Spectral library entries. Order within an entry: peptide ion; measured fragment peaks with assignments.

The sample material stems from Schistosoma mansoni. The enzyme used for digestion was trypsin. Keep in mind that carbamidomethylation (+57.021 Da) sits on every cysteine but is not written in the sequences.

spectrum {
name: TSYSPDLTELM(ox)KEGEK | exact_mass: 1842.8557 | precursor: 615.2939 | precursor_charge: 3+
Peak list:
127.050  20;
128.138  21;
129.066  22;
129.102  508 y1-H2O;
130.086  130 y1-NH3;
133.043  33;
136.076  999 imm. Y;
143.081  126;
143.118  32;
147.113  169 y1;
157.097  30;
159.092  57;
159.113  22;
161.092  399 a2;
169.134  21;
170.595  18;
171.077  23 b2-H2O;
175.119  114;
183.149  36;
185.092  106;
185.165  39;
189.087  190 b2;
193.097  174;
197.129  30;
199.180  20;
201.123  89;
211.144  21;
212.104  21;
213.087  383;
214.119  31;
215.139  30;
221.092  30;
223.107  247;
226.119  29;
228.135  25;
229.118  63;
231.097  28;
238.273  26;
242.150  20;
242.186  24;
251.103  120;
252.420  22;
258.146  31 y2-H2O;
261.156  46;
262.222  21;
272.124  35;
288.137  26;
299.726  22;
300.119  139 internal-SPD;
303.504  29;
305.723  22;
326.172  126 internal-PDL;
327.203  27;
333.178  111 y3;
334.139  37 b3-H2O;
344.183  30 internal-LTE;
355.269  23;
360.861  29;
365.473  24;
397.301  26;
397.348  129;
399.208  26;
424.220  37;
462.221  42 y4;
468.064  26;
477.246  28;
489.258  47;
526.058  31;
552.175  33;
556.262  37 internal-PDLTE;
590.314  137 y5;
646.293  46;
660.348  40;
673.352  142 y6-CH4SO;
703.342  59 y12++;
728.384  34;
737.354  54 y6;
746.863  74 y13++;
756.396  59;
781.423  165;
786.436  243 y7-CH4SO;
788.406  71;
818.457  71;
850.434  192 y7;
874.484  95;
900.513  43;
915.479  121 y8-CH4SO;
979.472  176 y8;
980.493  57;
987.559  147;
1016.530  564 y9-CH4SO;
1080.521  300 y9;
1129.612  48 y10-CH4SO;
1193.603  98 y10;
1341.685  172 y12-CH4SO;
1574.414  57;
1589.355  427
}
Probability: 0.99

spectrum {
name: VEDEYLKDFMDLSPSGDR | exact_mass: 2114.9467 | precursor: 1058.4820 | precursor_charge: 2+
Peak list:
147.113  37;
147.137  35;
170.641  37;
175.119  191 y1;
199.538  238;
199.557  47;
200.273  36;
201.123  60 a2;
207.360  36;
229.118  92 b2;
245.077  233 internal-ED;
283.623  37;
303.504  43;
344.146  125 b3;
347.160  57;
374.118  71 internal-EDE;
408.141  95 internal-DEY;
417.628  42;
459.256  47;
473.190  93 b4;
514.228  59 y5-NH3;
531.252  248 y5;
618.284  267 y6;
618.339  48;
731.370  637 y7;
784.322  51;
846.391  329 y8;
898.628  45;
977.431  209 y9;
992.455  81 b8;
1043.295  62;
1077.521  55;
1124.505  632 y10;
1239.532  999 y11;
1350.577  64;
1367.630  743 y12;
1376.715  125;
1480.704  374 y13;
1572.397  74;
1643.743  73;
2119.661  88
}
Probability: 0.99

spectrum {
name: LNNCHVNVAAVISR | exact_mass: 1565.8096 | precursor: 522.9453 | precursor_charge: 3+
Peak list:
110.069  238;
112.087  38 imm. R-NH3;
115.087  89;
116.071  41;
120.081  465;
129.102  799;
130.086  133;
136.076  274;
141.102  52;
143.118  107 internal-VA-CO;
147.113  146;
159.092  63;
162.091  81;
169.134  59;
171.077  61;
171.112  85 internal-VA;
173.129  70;
175.119  342 y1;
183.113  190;
183.149  98;
185.165  67;
187.144  381;
200.140  72 a2;
207.113  537;
209.140  57 internal-HV-CO;
211.108  121 b2-NH3;
211.144  98;
215.139  109;
217.137  434;
228.135  144 b2;
230.150  33;
237.135  76 internal-HV;
242.150  81 internal-VAA;
245.123  109 y2-NH3;
247.144  105;
249.099  31;
260.197  107;
261.124  32;
262.151  121 y2;
267.109  94;
285.155  39 internal-NVA;
288.203  61;
298.097  45 internal-CH;
302.098  31;
310.212  30;
315.178  161;
343.223  180;
351.207  42;
358.209  86 y3-NH3;
365.185  35;
371.240  54;
375.236  279 y3;
389.124  33 internal-NNC;
400.230  161;
401.288  42;
412.138  57 internal-NCH;
430.173  120;
437.291  56;
474.244  47;
474.304  451 y4;
526.183  79 internal-NNCH;
545.341  999 y5;
561.288  38;
564.351  260;
575.315  34;
608.225  46;
616.378  884 y6;
622.240  30 b5-NH3;
625.253  103;
626.363  33;
639.266  47 b5;
691.283  40;
701.410  228;
703.398  39;
715.445  188 y7;
721.306  34 b6-NH3;
722.264  42;
724.319  48;
735.368  105;
736.368  200;
738.336  116 b6;
739.291  65;
757.409  340;
790.427  112;
799.364  95;
800.368  255;
812.455  42;
829.490  687 y8;
830.458  428;
835.349  150 b7-NH3;
838.364  37;
840.451  43;
849.450  35;
852.379  314 b7;
889.449  38;
928.559  499 y9;
934.418  41 b8-NH3;
1065.615  190 y10;
1576.946  116;
1577.208  112
}
Probability: 0.99

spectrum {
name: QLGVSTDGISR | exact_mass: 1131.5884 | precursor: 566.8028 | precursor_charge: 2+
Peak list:
80.630  18;
83.061  47;
84.045  151 imm. Q-NH3;
84.081  121;
86.097  467 imm. L/I;
87.056  14;
88.040  19 imm. D;
97.348  13;
101.071  221 a1;
102.055  62;
110.071  71;
120.081  106;
129.066  67;
129.102  328;
130.087  17;
131.118  20;
136.076  50;
141.066  39;
143.118  19;
146.092  59;
147.113  50;
159.076  15;
161.092  17;
169.133  38;
173.128  19;
175.119  135 y1;
177.102  14;
183.076  12;
185.165  45;
186.124  14;
193.097  44;
196.145  277;
197.129  180;
199.108  13;
212.103  44;
214.155  229 a2;
224.139  121 b2-H2O;
225.123  84 b2-NH3;
242.150  102 b2;
244.093  13;
244.130  42 internal-GVS;
244.165  74;
257.125  44;
258.145  17 internal-GIS;
262.151  71 y2;
281.161  57 b3-H2O;
282.144  17 b3-NH3;
290.113  11;
297.119  12;
299.171  48 b3;
315.178  20;
352.234  51;
353.219  101;
354.141  15;
370.208  24;
371.166  15;
375.202  16;
380.230  46 b4-H2O;
381.212  16 b4-NH3;
401.432  12;
402.689  19;
402.727  14;
414.244  13 y4-H2O;
432.226  11;
432.256  482 y4;
438.589  11;
503.293  13;
509.028  11;
530.259  15 y5-NH3;
547.285  125 y5;
598.643  12;
599.350  13;
600.258  12;
634.335  84;
636.279  18;
648.333  154 y6;
652.966  13;
678.340  58;
699.341  52;
717.348  26 y7-H2O;
735.362  999 y7;
761.323  17;
763.375  100;
775.415  17;
781.338  13;
827.227  21;
834.429  88 y8;
839.006  20;
871.883  15;
874.434  20 y9-NH3;
876.459  222;
891.453  953 y9;
912.444  42;
919.470  15;
942.485  16;
963.313  17;
1004.527  32 y10;
1023.267  18;
1097.155  18;
1114.583  158
}
Probability: 0.99

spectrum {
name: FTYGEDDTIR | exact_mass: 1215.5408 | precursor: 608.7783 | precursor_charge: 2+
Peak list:
84.044  26 imm. E-H2O;
84.081  30;
86.097  86 imm. L/I;
91.054  34;
102.055  11 imm. E;
110.071  26;
120.081  508 imm. F;
129.102  26;
130.086  11;
136.076  475 imm. Y;
143.118  12;
147.113  35;
148.076  11;
175.119  142 y1;
176.107  391;
186.092  43;
193.097  23 internal-YG-CO;
198.408  44;
203.117  11;
205.101  25;
207.112  15;
221.093  39 internal-YG;
221.129  321 a2;
231.113  75 b2-H2O;
235.108  12;
237.123  127 internal-TY-CO;
249.123  95 b2;
265.118  16 internal-TY;
271.177  12 y2-NH3;
288.203  19 y2;
317.176  32;
318.221  10;
332.109  14 internal-DDT;
345.225  15;
348.102  23;
389.251  170 y3;
399.434  11;
443.141  12;
504.277  198 y4;
619.305  177 y5;
748.347  111 y6;
770.332  13;
787.357  25 y7-H2O;
805.369  999 y7;
950.417  43 y8-H2O;
968.430  968 y8;
1051.457  19;
1069.479  187 y9;
1076.078  11;
1079.457  45
}
Probability: 0.99